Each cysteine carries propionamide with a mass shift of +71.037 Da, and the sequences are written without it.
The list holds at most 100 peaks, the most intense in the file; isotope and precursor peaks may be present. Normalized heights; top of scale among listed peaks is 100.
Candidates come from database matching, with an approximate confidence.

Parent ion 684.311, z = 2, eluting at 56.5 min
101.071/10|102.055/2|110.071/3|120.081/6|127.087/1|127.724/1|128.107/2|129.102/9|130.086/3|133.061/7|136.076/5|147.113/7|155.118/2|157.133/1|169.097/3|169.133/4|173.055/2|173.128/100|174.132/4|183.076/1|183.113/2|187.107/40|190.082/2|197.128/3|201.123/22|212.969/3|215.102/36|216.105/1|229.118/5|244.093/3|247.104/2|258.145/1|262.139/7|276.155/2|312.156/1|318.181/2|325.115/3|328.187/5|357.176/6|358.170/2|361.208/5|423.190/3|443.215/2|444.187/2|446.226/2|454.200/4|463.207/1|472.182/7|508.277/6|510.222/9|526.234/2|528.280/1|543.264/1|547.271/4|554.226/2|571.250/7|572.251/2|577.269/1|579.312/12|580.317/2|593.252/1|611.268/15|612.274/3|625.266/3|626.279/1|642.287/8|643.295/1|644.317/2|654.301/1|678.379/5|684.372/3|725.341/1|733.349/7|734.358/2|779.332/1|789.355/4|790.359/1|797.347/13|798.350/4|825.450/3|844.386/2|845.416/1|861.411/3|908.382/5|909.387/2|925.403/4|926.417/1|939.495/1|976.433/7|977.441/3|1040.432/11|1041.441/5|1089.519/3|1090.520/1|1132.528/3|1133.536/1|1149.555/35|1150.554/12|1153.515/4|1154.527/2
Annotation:
187.107: a2
215.102: b2
611.268: y5
797.347: y6
1040.432: y8
101.071: imm. Q
510.222: y4
129.102: y1-H2O
147.113: y1
976.433: y8-CH4SO
733.349: y6-CH4SO
357.176: internal LDQ
1041.441: y8 13C
908.382: y7-NH3
328.187: b3
925.403: y7
547.271: y5-CH4SO
1153.515: y9
454.200: y7-H2O^2
798.350: y6 13C
130.086: y1-NH3
1089.519: y9-CH4SO
861.411: y7-CH4SO
423.190: y3
977.441: y8-CH4SO 13C
612.274: y5 13C
443.215: b4
446.226: y4-CH4SO
1154.527: y9 13C
102.055: imm. E
909.387: y7-NH3 13C
734.358: y6-CH4SO 13C
276.155: y2
258.145: y2-H2O
463.207: y7^2
779.332: y6-H2O
1090.520: y9-CH4SO 13C
216.105: b2 13C
Potential peptides:
- DVLDQWTSM(+15.99)EK | 0.99
Modified residues: oxidation on M9; Calculated mass: 1366.6075 Da; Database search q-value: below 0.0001; Protein: medium-chain acyl-CoA ligase (ACSM3, F1MES1); Precursor neutral mass: 1366.607 Da

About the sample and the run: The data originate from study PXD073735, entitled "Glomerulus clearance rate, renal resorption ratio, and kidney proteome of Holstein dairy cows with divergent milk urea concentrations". The sample material stems from Bos taurus. Experimental condition: strain: German Holstein; material: kidney cortex and medulla; medium: total mixed ration, 15% crude protein. Protease used: trypsin. Source instrument: Q Exactive HF.